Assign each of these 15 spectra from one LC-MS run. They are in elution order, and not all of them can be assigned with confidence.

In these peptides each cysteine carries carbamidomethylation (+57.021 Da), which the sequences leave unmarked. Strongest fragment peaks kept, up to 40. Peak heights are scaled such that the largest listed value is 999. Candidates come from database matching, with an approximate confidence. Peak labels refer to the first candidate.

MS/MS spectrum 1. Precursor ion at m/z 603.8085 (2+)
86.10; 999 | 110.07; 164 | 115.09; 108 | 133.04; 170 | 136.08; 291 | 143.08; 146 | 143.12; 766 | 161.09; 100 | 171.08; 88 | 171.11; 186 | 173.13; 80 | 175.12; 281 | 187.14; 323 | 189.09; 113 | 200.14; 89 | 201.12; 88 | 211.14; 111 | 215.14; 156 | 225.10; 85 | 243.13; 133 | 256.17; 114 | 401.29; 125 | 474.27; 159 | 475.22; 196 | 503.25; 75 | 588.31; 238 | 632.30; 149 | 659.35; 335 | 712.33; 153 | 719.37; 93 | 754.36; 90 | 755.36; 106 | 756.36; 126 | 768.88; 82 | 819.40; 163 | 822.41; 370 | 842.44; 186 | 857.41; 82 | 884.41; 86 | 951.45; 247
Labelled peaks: 86.10 is immonium L/I, 115.09 is a2, 136.08 is immonium Y, 143.08 is b2, 175.12 is y1, 215.14 is IE-CO internal, 243.13 is IE internal, 256.17 is b3, 588.31 is y5, 659.35 is y6, 822.41 is y7, 951.45 is y8
Assignment: AAIEYAIANDR
Match confidence: firm, 99%
Molecular formula: C52H83N15O18
Intensity explained: 45%

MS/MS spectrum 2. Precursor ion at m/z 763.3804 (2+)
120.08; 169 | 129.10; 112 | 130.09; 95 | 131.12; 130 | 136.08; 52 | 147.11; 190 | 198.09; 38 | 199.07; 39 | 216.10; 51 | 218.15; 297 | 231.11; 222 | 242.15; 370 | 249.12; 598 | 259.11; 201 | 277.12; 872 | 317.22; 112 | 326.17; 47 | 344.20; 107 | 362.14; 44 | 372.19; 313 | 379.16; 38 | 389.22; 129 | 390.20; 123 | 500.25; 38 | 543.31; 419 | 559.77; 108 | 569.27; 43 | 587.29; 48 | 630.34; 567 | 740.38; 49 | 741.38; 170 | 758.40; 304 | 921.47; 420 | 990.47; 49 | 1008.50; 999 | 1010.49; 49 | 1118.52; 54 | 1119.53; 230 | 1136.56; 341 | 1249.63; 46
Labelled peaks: 120.08 is immonium F, 129.10 is y1-H2O, 130.09 is y1-NH3, 136.08 is immonium Y, 147.11 is y1, 198.09 is QS-H2O internal, 216.10 is QS internal, 218.15 is y2, 242.15 is LQ internal, 249.12 is a2, 259.11 is b2-H2O, 277.12 is b2, 317.22 is y3, 326.17 is PEV internal, 372.19 is b3-H2O, 379.16 is QSY internal, 389.22 is FLQ internal, 390.20 is b3, 500.25 is b4-H2O, 543.31 is y5, 559.77 is y10-H2O(2+), 630.34 is y6, 741.38 is y7-NH3, 758.40 is y7, 921.47 is y8, 1008.50 is y9, 1119.53 is y10-NH3, 1136.56 is y10, 1249.63 is y11
Assignment: EFLQSYQSPEVAK
Match confidence: firm, 99%
Molecular formula: C69H104N16O23
Intensity explained: 90%

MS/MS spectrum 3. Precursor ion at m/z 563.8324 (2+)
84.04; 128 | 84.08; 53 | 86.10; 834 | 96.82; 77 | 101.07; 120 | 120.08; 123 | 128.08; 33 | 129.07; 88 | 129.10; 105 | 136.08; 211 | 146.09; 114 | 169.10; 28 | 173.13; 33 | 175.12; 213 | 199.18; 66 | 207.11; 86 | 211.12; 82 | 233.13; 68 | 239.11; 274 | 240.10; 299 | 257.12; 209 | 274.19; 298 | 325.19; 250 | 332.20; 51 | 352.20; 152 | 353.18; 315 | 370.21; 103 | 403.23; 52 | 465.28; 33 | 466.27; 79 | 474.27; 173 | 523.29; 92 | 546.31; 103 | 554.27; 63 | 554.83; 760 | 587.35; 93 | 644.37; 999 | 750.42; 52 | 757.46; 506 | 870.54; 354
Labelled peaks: 84.04 is immonium E-H2O, 86.10 is immonium L/I, 101.07 is a1, 175.12 is y1, 239.11 is b2-H2O, 240.10 is b2-NH3, 257.12 is b2, 274.19 is y2, 352.20 is b3-H2O, 353.18 is b3-NH3, 370.21 is b3, 403.23 is y3, 465.28 is b4-H2O, 466.27 is b4-NH3, 474.27 is y4, 523.29 is b5-NH3, 554.83 is parent-H2O(2+), 587.35 is y5, 644.37 is y6, 757.46 is y7, 870.54 is y8
Assignment: QQIIGLAEVR
Match confidence: firm, 99%
Molecular formula: C49H87N15O15
Intensity explained: 78%

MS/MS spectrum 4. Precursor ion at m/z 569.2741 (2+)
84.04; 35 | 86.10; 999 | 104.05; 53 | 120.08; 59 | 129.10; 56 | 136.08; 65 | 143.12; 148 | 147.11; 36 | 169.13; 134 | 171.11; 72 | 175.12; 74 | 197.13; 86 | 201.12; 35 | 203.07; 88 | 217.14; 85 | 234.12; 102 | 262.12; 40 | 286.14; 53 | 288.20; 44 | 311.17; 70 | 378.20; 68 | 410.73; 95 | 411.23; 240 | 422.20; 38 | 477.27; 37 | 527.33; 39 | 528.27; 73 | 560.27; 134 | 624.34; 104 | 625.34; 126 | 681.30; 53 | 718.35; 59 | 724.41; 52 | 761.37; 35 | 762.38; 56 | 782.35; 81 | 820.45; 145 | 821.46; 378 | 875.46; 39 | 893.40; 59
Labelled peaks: 84.04 is immonium Q-NH3, 86.10 is immonium L/I, 104.05 is immonium M, 175.12 is y1, 560.27 is parent-H2O(2+), 681.30 is y5, 718.35 is y6-CH4SO, 782.35 is y6
Assignment: QGGITLM(ox)MDR
Match confidence: tentative, 45%
Runners-up: QGGITLMM(ox)DR, tentative, 40%
Probable co-eluting peptide: SDIPVFVGSSK, 2+, precursor 568.30. Ions: 147.11 is y1, 203.07 is b2, 378.20 is y4, 477.27 is y5, 624.34 is y6, 820.45 is y8

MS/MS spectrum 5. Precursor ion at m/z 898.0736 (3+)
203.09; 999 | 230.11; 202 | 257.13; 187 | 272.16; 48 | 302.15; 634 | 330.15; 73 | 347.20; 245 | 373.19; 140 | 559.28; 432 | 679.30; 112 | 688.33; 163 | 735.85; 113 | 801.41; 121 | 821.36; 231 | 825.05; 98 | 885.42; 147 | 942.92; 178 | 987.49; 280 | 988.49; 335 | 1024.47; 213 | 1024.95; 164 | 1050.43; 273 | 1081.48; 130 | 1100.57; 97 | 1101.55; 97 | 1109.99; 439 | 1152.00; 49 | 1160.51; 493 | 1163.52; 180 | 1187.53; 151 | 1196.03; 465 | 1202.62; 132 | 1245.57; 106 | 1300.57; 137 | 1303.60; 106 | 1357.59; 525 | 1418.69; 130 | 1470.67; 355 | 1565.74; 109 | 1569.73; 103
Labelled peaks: 203.09 is b2, 272.16 is VAT internal, 302.15 is b3, 347.20 is y3, 373.19 is b4, 679.30 is y12(2+), 735.85 is y13(2+), 821.36 is y7, 885.42 is y16(2+), 942.92 is y17(2+), 1024.47 is y18(2+), 1050.43 is y9, 1081.48 is y19(2+), 1109.99 is y20(2+), 1152.00 is y21-NH3(2+), 1160.51 is y21(2+), 1163.52 is y10, 1187.53 is y22-NH3(2+), 1196.03 is y22(2+), 1245.57 is y23(2+), 1300.57 is y11, 1357.59 is y12, 1470.67 is y13, 1569.73 is y14
Assignment: AMVATGNYDEAVIGHINDNMNDATR
Match confidence: firm, 99%
Molecular formula: C110H174N34O41S2
Intensity explained: 70%
Probable co-eluting peptide: TQM(ox)SETIWLEPASER, 2+, precursor 897.43. Ions: 230.11 is b2, 559.28 is y5, 688.33 is y6, 801.41 is y7, 987.49 is y8, 1100.57 is y9

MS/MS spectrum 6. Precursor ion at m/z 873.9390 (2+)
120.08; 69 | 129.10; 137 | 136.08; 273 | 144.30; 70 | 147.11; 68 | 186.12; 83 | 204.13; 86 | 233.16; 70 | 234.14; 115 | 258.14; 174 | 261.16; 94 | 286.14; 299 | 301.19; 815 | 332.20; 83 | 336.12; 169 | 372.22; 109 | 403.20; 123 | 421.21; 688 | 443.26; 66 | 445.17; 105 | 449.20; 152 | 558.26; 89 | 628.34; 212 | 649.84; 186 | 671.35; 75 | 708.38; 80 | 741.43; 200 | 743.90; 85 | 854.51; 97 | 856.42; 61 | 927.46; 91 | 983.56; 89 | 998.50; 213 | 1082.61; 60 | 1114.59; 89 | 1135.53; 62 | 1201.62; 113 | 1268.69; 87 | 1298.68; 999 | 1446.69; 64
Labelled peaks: 258.14 is a3, 286.14 is b3
Assignment: DGIGTQIVMESAEQIR
Match confidence: tentative, 60%

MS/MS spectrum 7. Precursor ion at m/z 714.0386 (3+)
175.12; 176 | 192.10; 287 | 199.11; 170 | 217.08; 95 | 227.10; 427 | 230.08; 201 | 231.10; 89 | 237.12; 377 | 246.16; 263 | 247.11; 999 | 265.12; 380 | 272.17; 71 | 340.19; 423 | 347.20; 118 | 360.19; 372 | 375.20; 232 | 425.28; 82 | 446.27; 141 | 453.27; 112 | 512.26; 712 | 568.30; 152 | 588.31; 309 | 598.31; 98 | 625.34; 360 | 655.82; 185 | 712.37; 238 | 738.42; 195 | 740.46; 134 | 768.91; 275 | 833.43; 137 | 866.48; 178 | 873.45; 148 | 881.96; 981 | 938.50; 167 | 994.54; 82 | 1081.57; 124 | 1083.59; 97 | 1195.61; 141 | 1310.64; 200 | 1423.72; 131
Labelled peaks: 175.12 is y1, 199.11 is PE-CO internal, 227.10 is PE internal, 237.12 is a2, 246.16 is y2, 247.11 is b2-H2O, 265.12 is b2, 340.19 is LPE internal, 360.19 is b3-H2O, 375.20 is y3, 453.27 is LPEL internal, 512.26 is y4, 568.30 is PELLD internal, 588.31 is y15(3+), 598.31 is y10(2+), 625.34 is y5, 655.82 is y11(2+), 712.37 is y12(2+), 738.42 is y6, 768.91 is y13(2+), 833.43 is y14(2+), 866.48 is y7, 873.45 is y15-NH3(2+), 881.96 is y15(2+), 938.50 is y16(2+), 994.54 is y8, 1081.57 is y9, 1195.61 is y10, 1310.64 is y11, 1423.72 is y12
Assignment: YTLPELLDNSQQLIHEAR
Match confidence: firm, 99%
Molecular formula: C94H150N26O31
Intensity explained: 87%

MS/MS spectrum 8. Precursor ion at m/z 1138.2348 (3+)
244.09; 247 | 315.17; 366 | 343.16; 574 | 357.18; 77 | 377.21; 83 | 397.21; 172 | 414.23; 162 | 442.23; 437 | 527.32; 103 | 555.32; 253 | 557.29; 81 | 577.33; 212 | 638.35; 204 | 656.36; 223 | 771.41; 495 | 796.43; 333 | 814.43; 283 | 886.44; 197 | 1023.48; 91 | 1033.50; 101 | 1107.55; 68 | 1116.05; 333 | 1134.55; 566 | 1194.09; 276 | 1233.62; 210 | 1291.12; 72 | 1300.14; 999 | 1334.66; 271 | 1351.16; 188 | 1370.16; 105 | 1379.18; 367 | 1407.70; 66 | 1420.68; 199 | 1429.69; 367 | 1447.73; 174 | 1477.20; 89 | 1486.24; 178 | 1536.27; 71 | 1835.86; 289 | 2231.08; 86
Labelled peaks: 244.09 is b3, 315.17 is a4, 343.16 is b4, 357.18 is TGTP internal, 377.21 is y3, 414.23 is a5, 442.23 is b5, 527.32 is a6, 555.32 is b6, 577.33 is y5, 638.35 is b7-H2O, 656.36 is b7, 771.41 is y7, 796.43 is b9-H2O, 814.43 is b9, 886.44 is y8, 1033.50 is y9, 1107.55 is y21-NH3(2+), 1116.05 is y21(2+), 1134.55 is y10, 1194.09 is y23(2+), 1233.62 is y11, 1291.12 is y25-H2O(2+), 1300.14 is y25(2+), 1334.66 is y12, 1370.16 is y27-H2O(2+), 1379.18 is y27(2+), 1420.68 is y28-H2O(2+), 1429.69 is y28(2+), 1447.73 is y13, 1477.20 is y29-H2O(2+), 1486.24 is y29(2+), 1835.86 is y17, 2231.08 is y21
Assignment: AGDVVLTGTPDGVGPLQSGDELTVTFDGHSLTTR
Match confidence: firm, 99%
Molecular formula: C146H234N40O54
Intensity explained: 93%

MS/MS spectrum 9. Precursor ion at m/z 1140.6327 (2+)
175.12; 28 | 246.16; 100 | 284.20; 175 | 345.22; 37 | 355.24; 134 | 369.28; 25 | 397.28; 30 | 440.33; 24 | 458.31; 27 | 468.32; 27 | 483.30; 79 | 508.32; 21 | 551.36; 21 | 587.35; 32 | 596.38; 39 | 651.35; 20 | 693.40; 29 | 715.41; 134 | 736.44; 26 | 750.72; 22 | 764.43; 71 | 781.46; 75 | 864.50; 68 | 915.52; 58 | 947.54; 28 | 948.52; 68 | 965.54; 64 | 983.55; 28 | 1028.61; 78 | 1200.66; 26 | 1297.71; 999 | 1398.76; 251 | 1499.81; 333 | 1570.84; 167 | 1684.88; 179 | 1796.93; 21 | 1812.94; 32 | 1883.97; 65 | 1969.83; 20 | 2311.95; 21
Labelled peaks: 175.12 is y1, 246.16 is y2, 284.20 is b3, 345.22 is y3, 355.24 is GLLA internal, 369.28 is a4, 397.28 is b4, 440.33 is a5, 458.31 is y4, 468.32 is b5, 587.35 is y5, 596.38 is b6, 693.40 is b7-NH3, 715.41 is y6, 764.43 is b8-NH3, 781.46 is b8, 864.50 is b9-H2O, 915.52 is y8, 965.54 is b10-H2O, 983.55 is b10, 1028.61 is y9, 1200.66 is y11, 1297.71 is y12, 1398.76 is y13, 1499.81 is y14, 1570.84 is y15, 1684.88 is y16, 1812.94 is y17, 1883.97 is y18
Assignment: IGLLAQNATTPGDITVQELVAR
Match confidence: firm, 99%
Molecular formula: C99H170N28O33
Intensity explained: 91%

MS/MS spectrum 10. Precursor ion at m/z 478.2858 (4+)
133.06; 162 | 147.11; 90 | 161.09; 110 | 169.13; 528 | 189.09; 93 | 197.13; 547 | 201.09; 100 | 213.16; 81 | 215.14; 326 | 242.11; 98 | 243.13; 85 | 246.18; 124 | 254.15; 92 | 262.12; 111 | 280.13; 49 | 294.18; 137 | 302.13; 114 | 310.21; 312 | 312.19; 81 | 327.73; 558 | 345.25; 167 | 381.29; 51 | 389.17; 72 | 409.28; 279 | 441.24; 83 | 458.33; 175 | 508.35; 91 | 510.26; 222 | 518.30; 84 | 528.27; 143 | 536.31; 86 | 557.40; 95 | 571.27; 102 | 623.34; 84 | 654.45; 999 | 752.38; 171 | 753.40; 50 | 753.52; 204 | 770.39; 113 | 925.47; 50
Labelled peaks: 147.11 is y1, 161.09 is a2, 169.13 is PV-CO internal, 189.09 is b2, 197.13 is PV internal, 201.09 is AE internal, 213.16 is VI internal, 215.14 is LT internal, 242.11 is b3-H2O, 246.18 is y2, 254.15 is GPV internal, 310.21 is PVI internal, 327.73 is y6(2+), 345.25 is y3, 389.17 is b4, 409.28 is VPVI internal, 458.33 is y4, 508.35 is PVIVV internal, 557.40 is y5, 571.27 is b6-H2O, 654.45 is y6, 753.52 is y7
Assignment: TSAESILTTGPVVPVIVVK
Match confidence: firm, 99%
Molecular formula: C87H152N20O27
Intensity explained: 74%

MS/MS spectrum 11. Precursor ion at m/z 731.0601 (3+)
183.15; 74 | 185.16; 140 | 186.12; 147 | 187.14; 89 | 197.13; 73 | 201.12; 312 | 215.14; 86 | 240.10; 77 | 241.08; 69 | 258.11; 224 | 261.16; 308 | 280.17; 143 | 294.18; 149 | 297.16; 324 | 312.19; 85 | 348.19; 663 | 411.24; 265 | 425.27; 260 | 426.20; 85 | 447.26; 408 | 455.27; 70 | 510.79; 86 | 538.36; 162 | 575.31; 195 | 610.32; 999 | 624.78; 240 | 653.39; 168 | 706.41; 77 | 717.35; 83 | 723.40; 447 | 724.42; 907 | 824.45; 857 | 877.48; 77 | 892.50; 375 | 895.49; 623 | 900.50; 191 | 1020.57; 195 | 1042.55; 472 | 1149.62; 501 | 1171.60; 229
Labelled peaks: 183.15 is a2, 186.12 is y2-H2O, 187.14 is TI-CO internal, 197.13 is TI-H2O internal, 215.14 is TI internal, 240.10 is QE-H2O internal, 258.11 is QE internal, 261.16 is y3, 294.18 is b3-H2O, 297.16 is PAQ internal, 312.19 is b3, 348.19 is y4, 425.27 is b4, 426.20 is PAQE internal, 447.26 is y5, 538.36 is b5, 610.32 is y6, 653.39 is b6, 706.41 is b7-H2O, 723.40 is y7, 724.42 is b7, 824.45 is y8, 877.48 is y9-H2O, 895.49 is y9, 1020.57 is b10, 1042.55 is y10, 1149.62 is b11, 1171.60 is y11
Assignment: LPTIIDAPAQEFATIYVSGGK
Match confidence: good, 95%
Molecular formula: C101H159N23O31
Intensity explained: 80%

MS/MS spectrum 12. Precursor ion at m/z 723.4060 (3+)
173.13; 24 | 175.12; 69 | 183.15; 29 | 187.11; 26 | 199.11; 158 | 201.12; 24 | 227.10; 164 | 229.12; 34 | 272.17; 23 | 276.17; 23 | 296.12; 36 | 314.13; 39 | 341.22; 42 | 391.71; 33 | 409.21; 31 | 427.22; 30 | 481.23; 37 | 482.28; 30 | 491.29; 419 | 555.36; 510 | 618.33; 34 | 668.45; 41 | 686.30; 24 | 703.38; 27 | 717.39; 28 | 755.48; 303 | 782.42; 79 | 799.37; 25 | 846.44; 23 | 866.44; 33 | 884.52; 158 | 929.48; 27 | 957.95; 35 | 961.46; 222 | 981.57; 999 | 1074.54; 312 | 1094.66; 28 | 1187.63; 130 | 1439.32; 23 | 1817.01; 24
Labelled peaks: 173.13 is SL-CO internal, 175.12 is y1, 199.11 is PE-CO internal, 201.12 is SL internal, 227.10 is PE internal, 229.12 is VE internal, 276.17 is b2, 296.12 is PES-H2O internal, 314.13 is PES internal, 427.22 is LPES internal, 481.23 is b8(2+), 482.28 is y9-H2O(2+), 491.29 is y9(2+), 555.36 is y5, 618.33 is b5, 668.45 is y6, 717.39 is b6, 755.48 is y7, 846.44 is b7, 884.52 is y8, 961.46 is b8, 981.57 is y9, 1074.54 is b9, 1094.66 is y10, 1187.63 is b10
Assignment: FKLNDVEDILPESLPLGIR
Match confidence: firm, 99%
Molecular formula: C99H162N24O30
Intensity explained: 89%

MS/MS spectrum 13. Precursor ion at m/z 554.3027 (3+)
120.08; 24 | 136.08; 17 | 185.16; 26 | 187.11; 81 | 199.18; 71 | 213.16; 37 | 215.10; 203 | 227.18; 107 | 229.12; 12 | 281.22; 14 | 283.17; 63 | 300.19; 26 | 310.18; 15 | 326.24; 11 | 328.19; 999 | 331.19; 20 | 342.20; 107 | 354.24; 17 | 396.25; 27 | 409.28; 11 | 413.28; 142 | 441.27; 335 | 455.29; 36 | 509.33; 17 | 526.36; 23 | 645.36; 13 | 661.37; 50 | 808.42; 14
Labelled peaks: 120.08 is immonium F, 331.19 is y5(2+), 661.37 is y5
Assignment: DTSLAATIQVPELFR
Match confidence: tentative, 60%

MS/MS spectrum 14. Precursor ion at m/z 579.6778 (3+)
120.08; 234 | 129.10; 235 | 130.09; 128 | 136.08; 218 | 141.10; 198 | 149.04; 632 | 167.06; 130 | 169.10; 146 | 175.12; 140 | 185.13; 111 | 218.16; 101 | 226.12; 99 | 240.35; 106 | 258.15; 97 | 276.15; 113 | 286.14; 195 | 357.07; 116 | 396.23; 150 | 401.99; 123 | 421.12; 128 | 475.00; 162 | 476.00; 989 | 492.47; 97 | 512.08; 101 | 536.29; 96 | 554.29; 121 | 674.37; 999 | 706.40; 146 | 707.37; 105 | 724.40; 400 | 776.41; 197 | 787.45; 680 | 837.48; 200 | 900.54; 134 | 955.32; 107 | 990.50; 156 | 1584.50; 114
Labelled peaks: 129.10 is y1-H2O, 130.09 is y1-NH3, 258.15 is b3, 276.15 is y2, 286.14 is LGD internal, 554.29 is b6, 674.37 is y6, 707.37 is b8-NH3, 724.40 is b8, 787.45 is y7, 837.48 is b9, 900.54 is y8
Assignment: LGSPQAVALLLGDLLEK
Match confidence: good, 90%
Molecular formula: C79H137N19O24
Intensity explained: 42%

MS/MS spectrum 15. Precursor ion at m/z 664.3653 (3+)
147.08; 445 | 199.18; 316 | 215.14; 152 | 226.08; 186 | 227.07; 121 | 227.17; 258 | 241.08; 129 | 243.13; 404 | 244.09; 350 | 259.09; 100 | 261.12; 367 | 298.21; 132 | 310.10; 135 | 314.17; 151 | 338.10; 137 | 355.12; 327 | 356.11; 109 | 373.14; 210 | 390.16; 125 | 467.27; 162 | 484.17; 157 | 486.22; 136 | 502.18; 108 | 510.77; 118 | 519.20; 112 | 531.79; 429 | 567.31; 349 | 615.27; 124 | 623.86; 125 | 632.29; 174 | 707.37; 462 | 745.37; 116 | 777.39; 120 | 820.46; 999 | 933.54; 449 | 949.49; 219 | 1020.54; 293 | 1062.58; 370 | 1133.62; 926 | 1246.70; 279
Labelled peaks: 147.08 is y1, 199.18 is a2, 215.14 is LE-CO internal, 227.17 is b2, 241.08 is EE-H2O internal, 243.13 is LE internal, 244.09 is y2-NH3, 259.09 is EE internal, 261.12 is y2, 298.21 is ALL internal, 314.17 is LEA internal, 373.14 is y3-NH3, 390.16 is y3, 467.27 is b8(2+), 486.22 is IEEN internal, 502.18 is y4-NH3, 519.20 is y4, 531.79 is b9(2+), 567.31 is b10(2+), 615.27 is y5-NH3, 623.86 is b11(2+), 632.29 is y5, 707.37 is b6, 745.37 is y6, 820.46 is b7, 933.54 is b8, 1062.58 is b9, 1133.62 is b10, 1246.70 is b11
Assignment: LLHDLDLLEALLIEENQ
Match confidence: good, 90%
Molecular formula: C89H147N21O30
Intensity explained: 81%

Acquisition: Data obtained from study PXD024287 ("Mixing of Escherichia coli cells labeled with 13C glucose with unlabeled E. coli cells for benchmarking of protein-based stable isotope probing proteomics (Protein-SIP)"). Organism(s): Escherichia coli. Benchmark for protein-based stable isotope probing (Protein-SIP) algorithms. Escherichia coli was grown to near-complete labeling on M9 glucose in which 1% or 10% of the glucose was single-carbon (13C2) or fully labeled (13C1-6) 13C glucose, in triplicate cultures. Labeled cells were then mixed with unlabeled cells at fixed ratios (50% to 99% unlabeled) to test quantification of partial labeling. SDT lysis at 95 °C, FASP tryptic digestion; 400 ng peptides on a C18 precolumn and 50 cm PepMap C18 EASY-Spray column, 140 min gradient, Q Exactive Plus, MS1 resolution 70,000. Sample details: strain: K-12; material: cell pellet; medium: M9 minimal medium with glucose. Digestion of the proteins employed trypsin. Instrument: Q Exactive Plus (fragmentation by HCD).